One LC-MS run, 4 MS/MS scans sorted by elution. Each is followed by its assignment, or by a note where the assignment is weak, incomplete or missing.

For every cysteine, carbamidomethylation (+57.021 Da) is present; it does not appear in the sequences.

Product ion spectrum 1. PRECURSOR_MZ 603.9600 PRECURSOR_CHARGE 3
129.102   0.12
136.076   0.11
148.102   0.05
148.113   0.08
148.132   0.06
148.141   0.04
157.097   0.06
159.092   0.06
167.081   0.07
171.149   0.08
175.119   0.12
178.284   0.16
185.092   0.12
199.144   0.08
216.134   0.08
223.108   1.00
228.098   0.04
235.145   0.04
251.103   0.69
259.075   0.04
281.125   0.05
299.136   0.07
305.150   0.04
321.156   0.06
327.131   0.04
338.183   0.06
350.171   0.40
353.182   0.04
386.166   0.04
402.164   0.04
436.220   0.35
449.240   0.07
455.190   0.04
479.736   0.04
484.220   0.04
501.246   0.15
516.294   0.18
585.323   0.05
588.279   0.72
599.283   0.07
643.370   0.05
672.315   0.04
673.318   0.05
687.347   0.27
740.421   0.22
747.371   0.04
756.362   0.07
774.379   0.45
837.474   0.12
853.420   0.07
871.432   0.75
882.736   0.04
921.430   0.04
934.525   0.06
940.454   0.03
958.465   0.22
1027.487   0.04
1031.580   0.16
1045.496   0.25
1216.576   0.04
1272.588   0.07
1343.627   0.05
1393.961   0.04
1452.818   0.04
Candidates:
#1 SYVVAGSTSSPSVSYYR - high
Mods: none | Theoretical neutral mass: 1808.8581 Da
Matched peaks:
129.102   0.12 <n/a>
136.076   0.11 <Imm-Y>
148.102   0.05 <n/a>
148.113   0.08 <n/a>
148.132   0.06 <n/a>
148.141   0.04 <n/a>
157.097   0.06 <int(SP-CO)>
159.092   0.06 <n/a>
167.081   0.07 <int(SP-H2O)>
171.149   0.08 <int(VV-CO)>
175.119   0.12 <y1+>
178.284   0.16 <n/a>
185.092   0.12 <int(SP)>
199.144   0.08 <int(VV)>
216.134   0.08 <n/a>
223.108   1.00 <a2+>
228.098   0.04 <n/a>
235.145   0.04 <n/a>
251.103   0.69 <b2+>
259.075   0.04 <n/a>
281.125   0.05 <n/a>
299.136   0.07 <n/a>
305.150   0.04 <n/a>
321.156   0.06 <y2-NH3+>
327.131   0.04 <n/a>
338.183   0.06 <y2+>
350.171   0.40 <b3+>
353.182   0.04 <n/a>
386.166   0.04 <n/a>
402.164   0.04 <n/a>
436.220   0.35 <y7++>
449.240   0.07 <b4+>
455.190   0.04 <n/a>
479.736   0.04 <y8++>
484.220   0.04 <y3-NH3+>
501.246   0.15 <y3+>
516.294   0.18 <n/a>
585.323   0.05 <n/a>
588.279   0.72 <y4+>
599.283   0.07 <n/a>
643.370   0.05 <n/a>
672.315   0.04 <y13-H2O++>
673.318   0.05 <n/a>
687.347   0.27 <y5+>
740.421   0.22 <n/a>
747.371   0.04 <b8-H2O+>
756.362   0.07 <y6-H2O+>
774.379   0.45 <y6+>
837.474   0.12 <n/a>
853.420   0.07 <y7-H2O+>
871.432   0.75 <y7+>
882.736   0.04 <n/a>
921.430   0.04 <b10-H2O+>
934.525   0.06 <n/a>
940.454   0.03 <y8-H2O+>
958.465   0.22 <y8+>
1027.487   0.04 <y9-H2O+>
1031.580   0.16 <n/a>
1045.496   0.25 <y9+>
1216.576   0.04 <n/a>
1272.588   0.07 <y12-H2O+>
1343.627   0.05 <y13-H2O+>
1393.961   0.04 <n/a>
1452.818   0.04 <n/a>

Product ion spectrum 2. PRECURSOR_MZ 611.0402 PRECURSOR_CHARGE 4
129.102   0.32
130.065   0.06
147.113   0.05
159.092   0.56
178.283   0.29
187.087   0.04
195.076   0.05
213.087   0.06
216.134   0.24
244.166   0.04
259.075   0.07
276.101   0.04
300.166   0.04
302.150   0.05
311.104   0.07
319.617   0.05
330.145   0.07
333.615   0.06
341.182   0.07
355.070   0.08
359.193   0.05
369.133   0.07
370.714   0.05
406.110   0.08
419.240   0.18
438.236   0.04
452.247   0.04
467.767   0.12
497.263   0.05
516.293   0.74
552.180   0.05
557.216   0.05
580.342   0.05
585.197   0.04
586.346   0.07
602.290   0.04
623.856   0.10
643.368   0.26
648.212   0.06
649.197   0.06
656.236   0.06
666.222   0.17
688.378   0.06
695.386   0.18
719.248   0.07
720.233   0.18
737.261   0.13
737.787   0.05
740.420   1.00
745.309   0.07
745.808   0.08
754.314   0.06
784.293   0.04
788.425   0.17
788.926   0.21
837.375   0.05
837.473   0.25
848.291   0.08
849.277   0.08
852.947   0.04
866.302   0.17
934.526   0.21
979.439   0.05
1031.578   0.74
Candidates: no confident match

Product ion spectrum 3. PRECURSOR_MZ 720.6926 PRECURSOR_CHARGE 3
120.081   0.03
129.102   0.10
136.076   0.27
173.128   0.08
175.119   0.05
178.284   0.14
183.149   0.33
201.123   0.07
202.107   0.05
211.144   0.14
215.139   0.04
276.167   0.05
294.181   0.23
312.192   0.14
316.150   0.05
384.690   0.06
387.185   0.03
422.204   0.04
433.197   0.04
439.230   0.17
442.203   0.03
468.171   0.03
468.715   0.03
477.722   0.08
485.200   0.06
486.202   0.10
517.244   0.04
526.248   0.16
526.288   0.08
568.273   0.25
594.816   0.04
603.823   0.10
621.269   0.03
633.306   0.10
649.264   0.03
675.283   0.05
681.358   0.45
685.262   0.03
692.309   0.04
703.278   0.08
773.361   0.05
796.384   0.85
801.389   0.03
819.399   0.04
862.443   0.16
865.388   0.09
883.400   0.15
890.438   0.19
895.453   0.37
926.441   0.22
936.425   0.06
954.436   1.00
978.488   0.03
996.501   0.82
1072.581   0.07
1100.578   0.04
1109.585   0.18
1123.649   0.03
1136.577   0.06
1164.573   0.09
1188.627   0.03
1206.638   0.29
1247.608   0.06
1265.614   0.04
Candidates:
#1 LRDM[Oxidation]TYSAPITVDIEYTR - high
Mods: oxidation on M4 | Theoretical neutral mass: 2159.0569 Da
Matched peaks:
120.081   0.03 <n/a>
129.102   0.10 <n/a>
136.076   0.27 <Imm-Y>
173.128   0.08 <int(TV-CO)>
175.119   0.05 <y1+>
178.284   0.14 <n/a>
183.149   0.33 <int(PI-CO)>
201.123   0.07 <int(TV)>
202.107   0.05 <n/a>
211.144   0.14 <int(PI)>
215.139   0.04 <int(IT)>
276.167   0.05 <y2+>
294.181   0.23 <int(PIT-H2O)>
312.192   0.14 <int(PIT)>
316.150   0.05 <int(TVD)>
384.690   0.06 <n/a>
387.185   0.03 <n/a>
422.204   0.04 <y3-NH3+>
433.197   0.04 <b7-H2O++>
439.230   0.17 <y3+>
442.203   0.03 <b7++>
468.171   0.03 <n/a>
468.715   0.03 <b8-H2O++>
477.722   0.08 <b8++>
485.200   0.06 <n/a>
486.202   0.10 <n/a>
517.244   0.04 <b9-H2O++>
526.248   0.16 <b9++>
526.288   0.08 <int(PITVD)>
568.273   0.25 <y4+>
594.816   0.04 <y10-H2O++>
603.823   0.10 <y10++>
621.269   0.03 <n/a>
633.306   0.10 <b5+>
649.264   0.03 <n/a>
675.283   0.05 <n/a>
681.358   0.45 <y5+>
685.262   0.03 <n/a>
692.309   0.04 <n/a>
703.278   0.08 <n/a>
773.361   0.05 <n/a>
796.384   0.85 <y6+>
801.389   0.03 <n/a>
819.399   0.04 <b7-CH4SO+>
862.443   0.16 <n/a>
865.388   0.09 <b7-H2O+>
883.400   0.15 <b7+>
890.438   0.19 <b8-CH4SO+>
895.453   0.37 <y7+>
926.441   0.22 <a8+>
936.425   0.06 <b8-H2O+>
954.436   1.00 <b8+>
978.488   0.03 <y8-H2O+>
996.501   0.82 <y8+>
1072.581   0.07 <n/a>
1100.578   0.04 <b10-CH4SO+>
1109.585   0.18 <y9+>
1123.649   0.03 <n/a>
1136.577   0.06 <a10+>
1164.573   0.09 <b10+>
1188.627   0.03 <y10-H2O+>
1206.638   0.29 <y10+>
1247.608   0.06 <b11-H2O+>
1265.614   0.04 <b11+>

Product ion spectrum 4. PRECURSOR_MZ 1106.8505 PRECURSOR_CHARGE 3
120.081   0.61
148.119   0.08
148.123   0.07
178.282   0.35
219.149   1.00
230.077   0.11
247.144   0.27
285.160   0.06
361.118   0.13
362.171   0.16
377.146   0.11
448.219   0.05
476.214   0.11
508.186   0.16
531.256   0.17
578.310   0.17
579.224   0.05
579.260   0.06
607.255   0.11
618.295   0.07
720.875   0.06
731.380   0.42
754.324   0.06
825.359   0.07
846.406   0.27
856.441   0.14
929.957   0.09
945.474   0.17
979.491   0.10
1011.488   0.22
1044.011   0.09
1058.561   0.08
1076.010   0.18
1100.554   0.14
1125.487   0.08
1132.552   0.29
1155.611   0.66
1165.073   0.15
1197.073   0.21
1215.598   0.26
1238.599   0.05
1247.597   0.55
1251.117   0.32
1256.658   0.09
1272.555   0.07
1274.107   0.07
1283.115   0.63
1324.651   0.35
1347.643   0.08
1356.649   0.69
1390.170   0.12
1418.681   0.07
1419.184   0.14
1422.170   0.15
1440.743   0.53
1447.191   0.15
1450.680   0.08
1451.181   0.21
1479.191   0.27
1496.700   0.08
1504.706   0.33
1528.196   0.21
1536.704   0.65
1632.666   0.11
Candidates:
#1 FVDGGMFATELEYM[Oxidation]RDPSTPLVDLNSNQR - high
Mods: oxidation on M14 | Theoretical neutral mass: 3317.5333 Da
Matched peaks:
120.081   0.61 <Imm-F>
148.119   0.08 <n/a>
148.123   0.07 <n/a>
178.282   0.35 <n/a>
219.149   1.00 <a2+>
230.077   0.11 <int(DGG)>
247.144   0.27 <b2+>
285.160   0.06 <n/a>
361.118   0.13 <int(DGGM)>
362.171   0.16 <b3+>
377.146   0.11 <n/a>
448.219   0.05 <a5+>
476.214   0.11 <b5+>
508.186   0.16 <n/a>
531.256   0.17 <n/a>
578.310   0.17 <y10++>
579.224   0.05 <n/a>
579.260   0.06 <a6+>
607.255   0.11 <b6+>
618.295   0.07 <y5+>
720.875   0.06 <y13++>
731.380   0.42 <y6+>
754.324   0.06 <b7+>
825.359   0.07 <b8+>
846.406   0.27 <y7+>
856.441   0.14 <y15++>
929.957   0.09 <y16++>
945.474   0.17 <y8+>
979.491   0.10 <y17-CH4SO++>
1011.488   0.22 <y17++>
1044.011   0.09 <y18-CH4SO++>
1058.561   0.08 <y9+>
1076.010   0.18 <y18++>
1100.554   0.14 <y19-CH4SO++>
1125.487   0.08 <n/a>
1132.552   0.29 <y19++>
1155.611   0.66 <y10+>
1165.073   0.15 <y20-CH4SO++>
1197.073   0.21 <y20++>
1215.598   0.26 <y21-CH4SO++>
1238.599   0.05 <y21-H2O++>
1247.597   0.55 <y21++>
1251.117   0.32 <y22-CH4SO++>
1256.658   0.09 <y11+>
1272.555   0.07 <n/a>
1274.107   0.07 <y22-H2O++>
1283.115   0.63 <y22++>
1324.651   0.35 <y23-CH4SO++>
1347.643   0.08 <y23-H2O++>
1356.649   0.69 <y23++>
1390.170   0.12 <y24-CH4SO++>
1418.681   0.07 <y25-CH4SO++>
1419.184   0.14 <y25-CH4SO++ M+1>
1422.170   0.15 <y24++>
1440.743   0.53 <y13+>
1447.191   0.15 <y26-CH4SO++>
1450.680   0.08 <y25++>
1451.181   0.21 <y25++ M+1>
1479.191   0.27 <y26++>
1496.700   0.08 <n/a>
1504.706   0.33 <y27-CH4SO++>
1528.196   0.21 <y27-NH3++>
1536.704   0.65 <y27++>
1632.666   0.11 <n/a>

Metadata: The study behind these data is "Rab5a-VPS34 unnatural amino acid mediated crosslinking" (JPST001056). Species of origin: Homo sapiens. Peptides were generated by digestion with trypsin. The instrument was Orbitrap Fusion Lumos.